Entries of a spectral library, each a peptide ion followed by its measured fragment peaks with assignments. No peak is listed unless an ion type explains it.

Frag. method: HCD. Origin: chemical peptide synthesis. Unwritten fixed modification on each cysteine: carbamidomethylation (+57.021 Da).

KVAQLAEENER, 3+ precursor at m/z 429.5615
[158.092,0.10] [y1-NH3]
[175.119,0.49] [y1]
[200.103,0.23] [int AQ]
[201.087,0.09] [int AE]
[226.083,0.08] [int EN-H2O]
[244.093,0.09] [int EN]
[287.134,0.08] [y2-NH3]
[299.171,0.09] [int VAQ]
[299.208,0.10] [b3]
[304.161,0.16] [y2]
[313.187,0.20] [int AQL]
[401.178,0.18] [y3-NH3]
[410.240,0.40] [b4-NH3]
[418.204,0.46] [y3]
[427.266,0.41] [b4]
[512.355,0.22] [a5]
[523.325,0.13] [b5-NH3]
[529.236,0.19] [y4-H2O]
[540.350,0.34] [b5]
[547.247,0.65] [y4]
[658.279,0.31] [y5-H2O]
[676.289,1.00] [y5]
[747.327,0.33] [y6]
Match probability: 0.99

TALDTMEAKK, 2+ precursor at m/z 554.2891
[129.102,0.59] [y1-H2O]
[130.086,0.17] [y1-NH3]
[145.097,1.00] [a2]
[147.113,0.26] [y1]
[157.134,0.13] [int AL-CO]
[173.092,0.71] [b2]
[185.128,0.05] [int AL]
[200.139,0.16] [int AK]
[201.123,0.08] [int LD-CO]
[217.082,0.07] [int DT]
[229.118,0.11] [int LD]
[233.094,0.11] [int TM]
[257.197,0.05] [y2-H2O]
[261.091,0.07] [int ME]
[275.208,0.15] [y2]
[330.167,0.06] [int LDT]
[332.125,0.08] [int MEA]
[346.245,0.20] [y3]
[362.139,0.07] [int TME]
[433.178,0.05] [int TMEA]
[468.251,0.06] [y8^2]
[475.286,0.10] [y4]
[477.164,0.10] [int DTME]
[606.328,0.10] [y5]
[707.376,0.35] [y6]
[804.385,0.09] [y7-H2O]
[822.403,0.49] [y7]
[935.488,0.35] [y8]
[1006.529,0.06] [y9]
Match probability: 0.99

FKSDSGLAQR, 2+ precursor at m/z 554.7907
[120.081,0.08] [imm. F]
[175.119,0.04] [y1]
[258.161,0.01] [b2-H2O]
[259.143,0.03] [b2-NH3]
[276.171,0.21] [b2]
[286.151,0.01] [y2-NH3]
[303.177,0.01] [y2]
[345.193,0.02] [b3-H2O]
[357.187,0.01] [y3-NH3]
[363.203,0.04] [b3]
[374.214,0.04] [y3]
[472.251,0.03] [y9-H2O^2]
[472.746,0.04] [y9-NH3^2]
[478.230,0.03] [b4]
[481.257,0.28] [y9^2]
[487.299,0.02] [y4]
[544.320,0.07] [y5]
[545.786,0.09] [parent-H2O^2]
[631.352,0.25] [y6]
[746.380,0.15] [y7]
[815.401,0.06] [y8-H2O]
[833.411,1.00] [y8]
[961.508,0.02] [y9]
Match probability: 0.99